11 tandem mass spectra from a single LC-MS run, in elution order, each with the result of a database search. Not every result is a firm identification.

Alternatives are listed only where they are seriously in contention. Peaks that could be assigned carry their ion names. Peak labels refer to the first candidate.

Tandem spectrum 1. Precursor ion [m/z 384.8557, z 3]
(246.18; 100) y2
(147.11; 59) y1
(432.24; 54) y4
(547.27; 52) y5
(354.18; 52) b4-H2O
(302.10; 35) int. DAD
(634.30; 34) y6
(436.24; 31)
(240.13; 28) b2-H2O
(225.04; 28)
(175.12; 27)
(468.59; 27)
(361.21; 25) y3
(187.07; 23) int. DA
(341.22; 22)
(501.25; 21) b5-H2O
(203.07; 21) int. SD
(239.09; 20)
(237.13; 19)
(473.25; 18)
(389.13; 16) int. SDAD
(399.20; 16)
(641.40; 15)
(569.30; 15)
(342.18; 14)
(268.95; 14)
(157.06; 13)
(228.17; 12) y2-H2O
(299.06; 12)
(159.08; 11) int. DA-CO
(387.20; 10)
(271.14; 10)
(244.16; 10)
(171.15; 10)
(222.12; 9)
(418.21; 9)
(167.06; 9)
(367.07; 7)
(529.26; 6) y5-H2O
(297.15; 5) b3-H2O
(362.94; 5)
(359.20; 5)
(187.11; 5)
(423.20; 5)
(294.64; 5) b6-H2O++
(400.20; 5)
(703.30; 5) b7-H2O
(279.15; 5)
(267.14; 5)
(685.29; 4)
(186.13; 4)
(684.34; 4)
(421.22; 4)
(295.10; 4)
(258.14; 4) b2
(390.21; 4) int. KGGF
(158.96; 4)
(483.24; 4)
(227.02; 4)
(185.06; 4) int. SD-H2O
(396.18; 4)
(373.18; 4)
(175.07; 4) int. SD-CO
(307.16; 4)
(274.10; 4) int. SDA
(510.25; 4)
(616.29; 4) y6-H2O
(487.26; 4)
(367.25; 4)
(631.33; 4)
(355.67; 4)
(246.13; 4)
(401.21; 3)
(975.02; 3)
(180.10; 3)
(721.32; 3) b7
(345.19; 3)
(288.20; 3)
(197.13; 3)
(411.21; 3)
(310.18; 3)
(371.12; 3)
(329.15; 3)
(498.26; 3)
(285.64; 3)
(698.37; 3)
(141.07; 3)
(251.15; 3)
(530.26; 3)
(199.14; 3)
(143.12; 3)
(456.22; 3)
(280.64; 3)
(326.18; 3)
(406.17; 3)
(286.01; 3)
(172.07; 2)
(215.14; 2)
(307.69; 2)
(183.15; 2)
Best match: EKGGFSDADVK
ID confidence: 99%
Modified residues: none
Theoretical neutral mass: 1151.5459 Da
Precursor mass error: -0.5 ppm
Backbone bonds with an ion: 7 of 10

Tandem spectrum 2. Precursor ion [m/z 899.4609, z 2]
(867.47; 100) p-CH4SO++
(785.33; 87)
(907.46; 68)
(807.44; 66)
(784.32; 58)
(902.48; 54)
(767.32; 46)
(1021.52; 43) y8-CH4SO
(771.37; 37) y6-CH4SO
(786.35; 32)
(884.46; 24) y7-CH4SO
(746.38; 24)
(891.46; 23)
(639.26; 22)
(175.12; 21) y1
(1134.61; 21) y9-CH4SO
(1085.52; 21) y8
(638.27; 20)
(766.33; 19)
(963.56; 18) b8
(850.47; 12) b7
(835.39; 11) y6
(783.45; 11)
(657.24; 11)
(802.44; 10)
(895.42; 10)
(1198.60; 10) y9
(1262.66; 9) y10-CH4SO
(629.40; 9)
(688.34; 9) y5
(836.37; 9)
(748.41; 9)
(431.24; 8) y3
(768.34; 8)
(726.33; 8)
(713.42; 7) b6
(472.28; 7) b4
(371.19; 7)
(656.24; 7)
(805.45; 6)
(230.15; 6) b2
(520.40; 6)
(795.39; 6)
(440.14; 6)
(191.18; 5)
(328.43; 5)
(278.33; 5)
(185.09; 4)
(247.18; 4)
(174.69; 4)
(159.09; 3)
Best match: TKLEQLHIM(ox)QEQQR
ID confidence: 90%
Modified residues: oxidation on M9
Theoretical neutral mass: 1796.9203 Da
Precursor mass error: -7.3 ppm
Backbone bonds with an ion: 9 of 13

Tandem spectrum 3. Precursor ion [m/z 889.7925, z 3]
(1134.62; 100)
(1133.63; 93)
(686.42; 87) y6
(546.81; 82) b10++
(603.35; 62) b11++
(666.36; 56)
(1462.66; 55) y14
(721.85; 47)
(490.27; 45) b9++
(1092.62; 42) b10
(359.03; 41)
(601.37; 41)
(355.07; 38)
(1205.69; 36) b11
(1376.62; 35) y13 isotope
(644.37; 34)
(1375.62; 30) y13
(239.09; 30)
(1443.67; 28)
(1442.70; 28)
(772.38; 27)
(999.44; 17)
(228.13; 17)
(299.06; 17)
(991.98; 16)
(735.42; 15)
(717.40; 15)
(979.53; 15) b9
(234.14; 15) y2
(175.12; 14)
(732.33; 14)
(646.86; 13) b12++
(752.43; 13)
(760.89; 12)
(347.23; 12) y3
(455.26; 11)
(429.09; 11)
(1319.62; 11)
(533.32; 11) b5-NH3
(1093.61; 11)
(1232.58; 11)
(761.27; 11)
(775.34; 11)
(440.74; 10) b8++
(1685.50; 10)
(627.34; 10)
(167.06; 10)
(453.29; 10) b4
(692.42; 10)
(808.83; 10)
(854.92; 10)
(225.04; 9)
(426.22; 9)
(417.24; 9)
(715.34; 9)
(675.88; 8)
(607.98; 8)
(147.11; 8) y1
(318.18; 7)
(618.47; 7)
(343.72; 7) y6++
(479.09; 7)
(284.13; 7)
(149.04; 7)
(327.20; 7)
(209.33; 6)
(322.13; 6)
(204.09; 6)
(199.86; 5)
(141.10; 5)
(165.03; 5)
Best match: KPARPNSEVLLSGSEDADDPNKLSK
ID confidence: 90%
Modified residues: none
Theoretical neutral mass: 2666.3511 Da
Precursor mass error: +1.7 ppm
Backbone bonds with an ion: 10 of 24

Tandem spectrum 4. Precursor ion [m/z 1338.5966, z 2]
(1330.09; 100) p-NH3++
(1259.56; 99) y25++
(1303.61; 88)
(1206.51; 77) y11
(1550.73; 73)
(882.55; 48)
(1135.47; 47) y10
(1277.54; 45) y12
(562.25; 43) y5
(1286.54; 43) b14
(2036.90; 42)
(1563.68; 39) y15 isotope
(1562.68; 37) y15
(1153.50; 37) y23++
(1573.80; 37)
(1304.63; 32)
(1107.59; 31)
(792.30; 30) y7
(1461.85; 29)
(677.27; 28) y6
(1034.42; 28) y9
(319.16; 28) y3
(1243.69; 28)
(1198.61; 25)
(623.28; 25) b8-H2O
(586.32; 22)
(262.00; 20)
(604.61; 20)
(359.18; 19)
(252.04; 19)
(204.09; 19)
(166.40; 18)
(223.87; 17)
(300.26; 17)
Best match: GTPDAGAASEEKGDIAATLEDDNEGDK
ID confidence: 90%
Modified residues: none
Theoretical neutral mass: 2675.1682 Da
Precursor mass error: +3.9 ppm
Backbone bonds with an ion: 12 of 26

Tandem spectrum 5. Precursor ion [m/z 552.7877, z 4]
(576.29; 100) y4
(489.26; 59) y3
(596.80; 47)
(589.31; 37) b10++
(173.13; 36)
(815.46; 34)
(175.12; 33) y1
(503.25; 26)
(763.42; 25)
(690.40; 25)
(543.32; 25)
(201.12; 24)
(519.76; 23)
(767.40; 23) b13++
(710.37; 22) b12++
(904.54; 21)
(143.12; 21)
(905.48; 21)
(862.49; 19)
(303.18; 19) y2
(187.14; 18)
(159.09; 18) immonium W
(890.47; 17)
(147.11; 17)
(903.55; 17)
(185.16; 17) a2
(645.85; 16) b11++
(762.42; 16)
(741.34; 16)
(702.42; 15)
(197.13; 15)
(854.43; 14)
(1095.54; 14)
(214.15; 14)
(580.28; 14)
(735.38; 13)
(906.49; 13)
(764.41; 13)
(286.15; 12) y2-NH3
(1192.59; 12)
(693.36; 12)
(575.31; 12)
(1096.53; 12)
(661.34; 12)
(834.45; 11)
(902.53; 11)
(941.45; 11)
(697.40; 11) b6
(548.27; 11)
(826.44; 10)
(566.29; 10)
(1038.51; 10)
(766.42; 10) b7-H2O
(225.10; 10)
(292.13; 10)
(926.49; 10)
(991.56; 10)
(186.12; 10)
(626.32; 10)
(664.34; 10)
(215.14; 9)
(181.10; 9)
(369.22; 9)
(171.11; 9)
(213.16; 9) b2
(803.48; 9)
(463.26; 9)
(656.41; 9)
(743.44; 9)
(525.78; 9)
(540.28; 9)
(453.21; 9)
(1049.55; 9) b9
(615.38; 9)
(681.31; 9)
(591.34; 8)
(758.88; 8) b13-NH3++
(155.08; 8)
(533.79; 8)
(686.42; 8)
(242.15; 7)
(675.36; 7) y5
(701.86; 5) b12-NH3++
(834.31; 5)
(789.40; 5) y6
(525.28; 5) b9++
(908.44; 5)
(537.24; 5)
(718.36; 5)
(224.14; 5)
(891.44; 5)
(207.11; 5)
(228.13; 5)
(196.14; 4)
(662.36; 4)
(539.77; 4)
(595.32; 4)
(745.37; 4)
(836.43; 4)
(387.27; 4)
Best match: VLSHFLSHQQLENVSWQR
ID confidence: 99%
Modified residues: none
Theoretical neutral mass: 2207.1236 Da
Precursor mass error: -0.9 ppm
Backbone bonds with an ion: 11 of 17

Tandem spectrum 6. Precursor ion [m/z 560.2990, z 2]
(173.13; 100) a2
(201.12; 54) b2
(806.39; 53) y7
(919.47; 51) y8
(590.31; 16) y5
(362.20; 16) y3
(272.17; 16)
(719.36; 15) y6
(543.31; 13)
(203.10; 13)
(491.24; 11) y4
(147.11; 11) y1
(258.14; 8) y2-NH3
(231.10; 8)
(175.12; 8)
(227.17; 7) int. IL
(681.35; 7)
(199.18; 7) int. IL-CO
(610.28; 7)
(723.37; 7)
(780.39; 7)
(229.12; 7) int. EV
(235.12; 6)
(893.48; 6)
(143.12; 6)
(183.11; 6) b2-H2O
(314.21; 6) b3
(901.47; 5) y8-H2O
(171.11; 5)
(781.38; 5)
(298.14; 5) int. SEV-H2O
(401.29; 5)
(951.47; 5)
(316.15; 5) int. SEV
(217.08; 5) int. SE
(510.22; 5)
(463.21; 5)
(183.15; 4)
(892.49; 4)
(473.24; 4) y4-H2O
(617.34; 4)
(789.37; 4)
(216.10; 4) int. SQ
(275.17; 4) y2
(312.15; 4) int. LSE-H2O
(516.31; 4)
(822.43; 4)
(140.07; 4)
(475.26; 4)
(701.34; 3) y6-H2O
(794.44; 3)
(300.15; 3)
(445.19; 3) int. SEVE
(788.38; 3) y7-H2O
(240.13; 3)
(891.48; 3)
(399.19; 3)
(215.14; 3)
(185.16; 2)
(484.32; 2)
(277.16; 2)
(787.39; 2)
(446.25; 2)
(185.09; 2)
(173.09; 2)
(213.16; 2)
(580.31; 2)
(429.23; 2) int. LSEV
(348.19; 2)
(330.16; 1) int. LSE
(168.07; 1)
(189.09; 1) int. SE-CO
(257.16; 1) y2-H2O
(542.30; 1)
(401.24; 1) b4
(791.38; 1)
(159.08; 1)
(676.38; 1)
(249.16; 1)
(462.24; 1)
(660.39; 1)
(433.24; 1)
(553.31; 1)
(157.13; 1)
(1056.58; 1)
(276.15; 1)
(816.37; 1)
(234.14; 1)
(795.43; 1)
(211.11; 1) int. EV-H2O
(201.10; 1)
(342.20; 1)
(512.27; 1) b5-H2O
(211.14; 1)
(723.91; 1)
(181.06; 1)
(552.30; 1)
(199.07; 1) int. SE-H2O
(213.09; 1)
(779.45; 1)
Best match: SILSEVESQK
ID confidence: 99%
Modified residues: none
Theoretical neutral mass: 1118.5819 Da
Precursor mass error: +1.4 ppm
Backbone bonds with an ion: 8 of 9

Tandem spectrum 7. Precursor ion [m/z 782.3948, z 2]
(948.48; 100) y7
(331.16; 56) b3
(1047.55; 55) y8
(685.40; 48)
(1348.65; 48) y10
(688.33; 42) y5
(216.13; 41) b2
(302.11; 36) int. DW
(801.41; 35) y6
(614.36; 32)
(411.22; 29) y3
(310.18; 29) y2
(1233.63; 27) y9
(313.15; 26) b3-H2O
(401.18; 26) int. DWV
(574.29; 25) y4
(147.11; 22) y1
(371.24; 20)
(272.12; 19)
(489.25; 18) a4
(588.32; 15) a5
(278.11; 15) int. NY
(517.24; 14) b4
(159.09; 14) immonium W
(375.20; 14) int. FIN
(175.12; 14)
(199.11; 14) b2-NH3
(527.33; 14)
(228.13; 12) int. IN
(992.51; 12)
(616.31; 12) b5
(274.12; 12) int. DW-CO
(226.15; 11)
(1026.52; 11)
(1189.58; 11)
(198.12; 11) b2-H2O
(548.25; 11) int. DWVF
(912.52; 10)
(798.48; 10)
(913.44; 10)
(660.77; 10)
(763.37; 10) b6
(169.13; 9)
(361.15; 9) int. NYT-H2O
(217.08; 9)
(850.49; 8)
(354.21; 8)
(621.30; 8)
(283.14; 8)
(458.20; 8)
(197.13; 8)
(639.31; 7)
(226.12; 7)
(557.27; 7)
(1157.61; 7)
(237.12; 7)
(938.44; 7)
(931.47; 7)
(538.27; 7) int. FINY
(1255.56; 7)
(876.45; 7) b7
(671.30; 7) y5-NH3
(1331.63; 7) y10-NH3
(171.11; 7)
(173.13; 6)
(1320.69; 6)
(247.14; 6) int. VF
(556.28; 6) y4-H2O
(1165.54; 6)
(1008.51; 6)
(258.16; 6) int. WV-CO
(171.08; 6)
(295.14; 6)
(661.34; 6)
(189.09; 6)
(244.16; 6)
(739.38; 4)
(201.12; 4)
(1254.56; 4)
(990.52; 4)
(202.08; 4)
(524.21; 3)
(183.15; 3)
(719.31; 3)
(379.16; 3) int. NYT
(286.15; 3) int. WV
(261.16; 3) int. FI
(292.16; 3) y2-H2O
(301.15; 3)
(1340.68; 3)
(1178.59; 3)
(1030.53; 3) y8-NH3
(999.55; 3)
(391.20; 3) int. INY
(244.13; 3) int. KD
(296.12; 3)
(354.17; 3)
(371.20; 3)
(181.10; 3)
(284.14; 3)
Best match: SKDWVFINYTYK
ID confidence: 50%
Other possibilities: SKDWVFLNYTYK (50%)

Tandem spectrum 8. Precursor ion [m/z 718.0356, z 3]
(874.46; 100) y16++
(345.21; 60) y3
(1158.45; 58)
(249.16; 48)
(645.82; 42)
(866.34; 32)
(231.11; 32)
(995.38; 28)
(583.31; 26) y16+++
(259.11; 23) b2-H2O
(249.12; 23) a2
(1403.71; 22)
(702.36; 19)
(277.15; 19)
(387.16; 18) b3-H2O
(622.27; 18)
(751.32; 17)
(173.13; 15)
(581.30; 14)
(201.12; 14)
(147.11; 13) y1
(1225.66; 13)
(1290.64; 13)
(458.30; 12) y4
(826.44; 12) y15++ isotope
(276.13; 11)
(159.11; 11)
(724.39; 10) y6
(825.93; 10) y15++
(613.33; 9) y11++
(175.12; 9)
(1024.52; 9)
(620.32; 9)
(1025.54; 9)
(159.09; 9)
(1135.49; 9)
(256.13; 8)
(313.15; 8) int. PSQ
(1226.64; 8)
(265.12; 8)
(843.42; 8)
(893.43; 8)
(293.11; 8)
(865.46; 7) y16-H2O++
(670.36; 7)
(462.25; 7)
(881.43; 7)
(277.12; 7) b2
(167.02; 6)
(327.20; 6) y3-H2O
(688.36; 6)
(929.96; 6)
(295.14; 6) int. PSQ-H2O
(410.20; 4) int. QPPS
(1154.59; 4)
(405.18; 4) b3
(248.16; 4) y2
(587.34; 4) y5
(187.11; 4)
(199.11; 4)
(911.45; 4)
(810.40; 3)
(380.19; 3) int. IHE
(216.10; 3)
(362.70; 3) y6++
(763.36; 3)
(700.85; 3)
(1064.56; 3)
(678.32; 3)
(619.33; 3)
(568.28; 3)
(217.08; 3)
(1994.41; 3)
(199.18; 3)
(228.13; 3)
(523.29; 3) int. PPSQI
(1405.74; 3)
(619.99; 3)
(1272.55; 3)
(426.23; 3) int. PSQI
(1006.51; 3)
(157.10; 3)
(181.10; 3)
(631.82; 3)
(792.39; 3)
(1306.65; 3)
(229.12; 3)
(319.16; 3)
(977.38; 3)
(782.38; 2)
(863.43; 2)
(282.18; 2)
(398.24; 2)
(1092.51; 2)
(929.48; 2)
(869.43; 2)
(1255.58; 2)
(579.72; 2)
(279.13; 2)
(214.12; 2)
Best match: EFQPPSQIAESTIHEIPTK
ID confidence: 99%
Modified residues: none
Theoretical neutral mass: 2151.0848 Da
Precursor mass error: +0.1 ppm
Backbone bonds with an ion: 10 of 18

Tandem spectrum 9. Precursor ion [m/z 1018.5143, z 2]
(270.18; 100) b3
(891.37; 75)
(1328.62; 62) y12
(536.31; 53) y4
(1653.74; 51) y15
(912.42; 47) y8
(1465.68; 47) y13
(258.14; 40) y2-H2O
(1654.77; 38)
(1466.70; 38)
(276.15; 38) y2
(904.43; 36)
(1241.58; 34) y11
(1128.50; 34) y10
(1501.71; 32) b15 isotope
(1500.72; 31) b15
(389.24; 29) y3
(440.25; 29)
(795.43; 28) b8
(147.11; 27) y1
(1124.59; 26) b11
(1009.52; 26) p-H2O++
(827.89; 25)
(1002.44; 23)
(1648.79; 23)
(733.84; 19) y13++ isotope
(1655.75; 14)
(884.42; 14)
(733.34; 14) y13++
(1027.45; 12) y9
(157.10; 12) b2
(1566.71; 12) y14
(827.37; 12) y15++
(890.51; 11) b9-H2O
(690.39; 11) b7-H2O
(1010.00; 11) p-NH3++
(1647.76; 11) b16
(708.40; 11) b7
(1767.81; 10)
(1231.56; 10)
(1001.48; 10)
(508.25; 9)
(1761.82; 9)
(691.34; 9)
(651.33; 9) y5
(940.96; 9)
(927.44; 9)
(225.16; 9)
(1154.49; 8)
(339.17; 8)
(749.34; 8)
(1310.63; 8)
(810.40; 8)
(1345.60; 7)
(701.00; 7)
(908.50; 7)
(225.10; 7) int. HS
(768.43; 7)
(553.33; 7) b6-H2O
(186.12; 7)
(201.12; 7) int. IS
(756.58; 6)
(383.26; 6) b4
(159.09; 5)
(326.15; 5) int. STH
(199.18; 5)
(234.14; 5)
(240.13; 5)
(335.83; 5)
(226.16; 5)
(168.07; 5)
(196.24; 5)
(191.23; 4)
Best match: GVIISTHSLTDSSSDFLEK
ID confidence: 99%
Modified residues: none
Theoretical neutral mass: 2035.0110 Da
Precursor mass error: +1.5 ppm
Backbone bonds with an ion: 15 of 18

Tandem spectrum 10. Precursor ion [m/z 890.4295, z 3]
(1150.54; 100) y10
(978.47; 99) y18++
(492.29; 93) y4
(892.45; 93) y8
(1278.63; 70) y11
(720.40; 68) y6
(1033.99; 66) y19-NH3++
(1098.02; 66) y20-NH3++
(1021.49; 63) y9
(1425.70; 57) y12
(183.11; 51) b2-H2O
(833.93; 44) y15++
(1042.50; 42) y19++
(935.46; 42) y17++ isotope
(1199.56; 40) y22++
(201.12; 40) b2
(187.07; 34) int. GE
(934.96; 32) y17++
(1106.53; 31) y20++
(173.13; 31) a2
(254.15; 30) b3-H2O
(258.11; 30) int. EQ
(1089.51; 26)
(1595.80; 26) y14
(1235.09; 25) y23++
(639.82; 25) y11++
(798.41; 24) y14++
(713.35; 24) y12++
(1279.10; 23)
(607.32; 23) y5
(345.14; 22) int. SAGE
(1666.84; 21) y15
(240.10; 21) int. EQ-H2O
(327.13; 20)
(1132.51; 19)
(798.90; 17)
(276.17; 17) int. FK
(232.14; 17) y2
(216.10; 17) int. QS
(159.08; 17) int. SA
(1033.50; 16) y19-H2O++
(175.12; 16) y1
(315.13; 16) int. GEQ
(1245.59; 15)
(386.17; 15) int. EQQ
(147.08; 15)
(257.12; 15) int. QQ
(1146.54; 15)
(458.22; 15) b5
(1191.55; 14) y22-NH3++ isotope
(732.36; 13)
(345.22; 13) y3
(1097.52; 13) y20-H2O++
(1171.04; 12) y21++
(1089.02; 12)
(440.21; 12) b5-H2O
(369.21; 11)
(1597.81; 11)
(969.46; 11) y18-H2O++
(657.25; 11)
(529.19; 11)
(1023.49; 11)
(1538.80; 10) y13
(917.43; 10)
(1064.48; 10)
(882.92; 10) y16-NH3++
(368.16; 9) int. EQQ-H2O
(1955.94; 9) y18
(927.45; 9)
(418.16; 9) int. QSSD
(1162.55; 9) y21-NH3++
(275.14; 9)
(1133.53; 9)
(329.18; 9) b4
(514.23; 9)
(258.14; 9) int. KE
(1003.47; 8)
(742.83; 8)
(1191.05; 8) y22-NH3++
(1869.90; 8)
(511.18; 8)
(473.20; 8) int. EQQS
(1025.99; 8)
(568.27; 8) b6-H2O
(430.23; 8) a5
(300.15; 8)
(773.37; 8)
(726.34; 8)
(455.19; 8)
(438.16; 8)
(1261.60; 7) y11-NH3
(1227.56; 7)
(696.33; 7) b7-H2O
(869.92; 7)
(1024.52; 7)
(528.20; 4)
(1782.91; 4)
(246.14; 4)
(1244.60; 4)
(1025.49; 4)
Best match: LSAGEQQSSDAGLFKEEGDLDFLGR
ID confidence: 99%
Modified residues: none
Theoretical neutral mass: 2668.2617 Da
Precursor mass error: +1.9 ppm
Backbone bonds with an ion: 21 of 24

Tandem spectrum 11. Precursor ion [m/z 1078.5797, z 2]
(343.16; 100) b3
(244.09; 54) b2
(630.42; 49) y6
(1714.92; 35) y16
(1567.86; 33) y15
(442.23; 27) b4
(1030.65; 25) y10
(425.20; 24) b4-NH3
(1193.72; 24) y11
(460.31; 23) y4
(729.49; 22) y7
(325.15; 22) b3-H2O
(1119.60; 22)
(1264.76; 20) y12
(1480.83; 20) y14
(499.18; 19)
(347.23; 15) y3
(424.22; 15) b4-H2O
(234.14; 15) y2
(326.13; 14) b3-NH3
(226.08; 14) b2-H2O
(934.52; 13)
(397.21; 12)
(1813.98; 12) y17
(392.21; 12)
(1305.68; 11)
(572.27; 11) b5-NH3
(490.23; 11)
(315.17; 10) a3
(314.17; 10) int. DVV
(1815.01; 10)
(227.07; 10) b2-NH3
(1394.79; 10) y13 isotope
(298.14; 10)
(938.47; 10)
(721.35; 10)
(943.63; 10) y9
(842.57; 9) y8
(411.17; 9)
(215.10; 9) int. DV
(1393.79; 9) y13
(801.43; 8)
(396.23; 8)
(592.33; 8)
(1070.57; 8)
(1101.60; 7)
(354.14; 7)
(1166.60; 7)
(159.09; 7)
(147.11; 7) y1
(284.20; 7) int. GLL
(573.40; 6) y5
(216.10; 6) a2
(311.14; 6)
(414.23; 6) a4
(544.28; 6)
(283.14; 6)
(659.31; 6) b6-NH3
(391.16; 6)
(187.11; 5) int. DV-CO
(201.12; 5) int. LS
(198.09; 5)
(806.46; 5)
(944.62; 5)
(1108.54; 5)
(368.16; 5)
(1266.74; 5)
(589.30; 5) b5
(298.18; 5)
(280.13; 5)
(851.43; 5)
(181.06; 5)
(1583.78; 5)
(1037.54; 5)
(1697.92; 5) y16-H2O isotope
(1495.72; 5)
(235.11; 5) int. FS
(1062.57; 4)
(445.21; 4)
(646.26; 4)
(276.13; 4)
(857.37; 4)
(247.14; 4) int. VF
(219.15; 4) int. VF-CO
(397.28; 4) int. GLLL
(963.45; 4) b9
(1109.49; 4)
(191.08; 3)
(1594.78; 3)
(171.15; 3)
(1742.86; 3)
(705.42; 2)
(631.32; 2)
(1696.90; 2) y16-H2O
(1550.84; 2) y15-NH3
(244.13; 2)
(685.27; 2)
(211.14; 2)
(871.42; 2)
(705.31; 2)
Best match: QDVVFSSEAYSTLVGLLLSK
ID confidence: 99%
Modified residues: none
Theoretical neutral mass: 2155.1413 Da
Precursor mass error: +1.7 ppm
Backbone bonds with an ion: 18 of 19

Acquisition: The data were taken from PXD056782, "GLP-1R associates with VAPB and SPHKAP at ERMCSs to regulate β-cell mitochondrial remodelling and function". Biological source: Rattus norvegicus. Digested with trypsin. MS2 spectra: HCD, acquired on Q Exactive.